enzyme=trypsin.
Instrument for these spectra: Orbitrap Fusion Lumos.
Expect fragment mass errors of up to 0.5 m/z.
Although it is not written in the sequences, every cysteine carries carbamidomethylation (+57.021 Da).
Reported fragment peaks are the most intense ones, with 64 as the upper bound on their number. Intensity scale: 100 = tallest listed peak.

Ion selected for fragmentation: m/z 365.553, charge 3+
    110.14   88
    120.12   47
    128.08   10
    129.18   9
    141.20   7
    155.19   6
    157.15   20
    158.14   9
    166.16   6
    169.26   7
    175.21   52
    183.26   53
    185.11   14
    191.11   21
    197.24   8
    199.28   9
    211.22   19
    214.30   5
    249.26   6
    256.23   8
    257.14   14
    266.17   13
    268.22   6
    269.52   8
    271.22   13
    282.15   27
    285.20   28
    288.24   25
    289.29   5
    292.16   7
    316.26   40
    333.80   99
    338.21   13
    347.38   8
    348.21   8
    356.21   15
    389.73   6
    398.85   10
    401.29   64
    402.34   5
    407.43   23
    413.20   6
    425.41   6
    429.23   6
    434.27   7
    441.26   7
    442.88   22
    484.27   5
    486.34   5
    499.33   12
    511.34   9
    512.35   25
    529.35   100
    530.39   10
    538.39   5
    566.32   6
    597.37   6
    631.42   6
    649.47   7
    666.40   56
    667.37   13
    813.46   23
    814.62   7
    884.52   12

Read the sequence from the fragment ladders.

From precursor m/z 365.553 and charge 3+, the neutral mass comes to 1093.637 Da.

Stepping through the y ions from the C-terminus, beginning from water plus a proton (19.018):
y1 175.21: +156.19 = R
y2 288.24: +113.03 = L/I
y3 401.29: +113.05 = L/I
y4 529.35: +128.06 = K/Q
y5 666.40: +137.05 = H
y6 813.46: +147.06 = F
y7 884.52: +71.06 = A
Remaining mass between the last y ion and MH+: 210.12 = maybe L/I + P; order not shown

Beginning at a proton (1.007), read the b ions from the N-terminus:
b2 211.22: +210.21 = maybe L/I + P; order not shown
b3 282.15: +70.93 = A
b4 429.23: +147.08 = F
b5 566.32: +137.09 = H

From these steps alone: (210.21 Da)AFH(K/Q)LLR. Leu and Ile weigh the same, so both are written L.

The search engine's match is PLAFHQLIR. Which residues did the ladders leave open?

210.21: PL, 210.137 by calculation
The whole peptide comes to 1093.640 Da, against 1093.637 measured.

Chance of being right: 0.99
What each peak is:
- 529.35: y4
- 333.80: y5(2+)
- 110.14: H immonium
- 401.29: y3
- 666.40: y5
- 183.26: a2
- 175.21: y1
- 120.12: F immonium
- 282.15: b3
- 288.24: y2
- 512.35: y4-NH3
- 813.46: y6
- 407.43: y6(2+)
- 442.88: y7(2+)
- 157.15: y1-H2O
- 211.22: b2
- 667.37: y5 iso1
- 271.22: y2-NH3
- 884.52: y7
- 499.33: y8(2+)
- 530.39: y4 iso1
- 814.62: y6 iso1
- 429.23: b4
- 566.32: b5
- 402.34: y3 iso1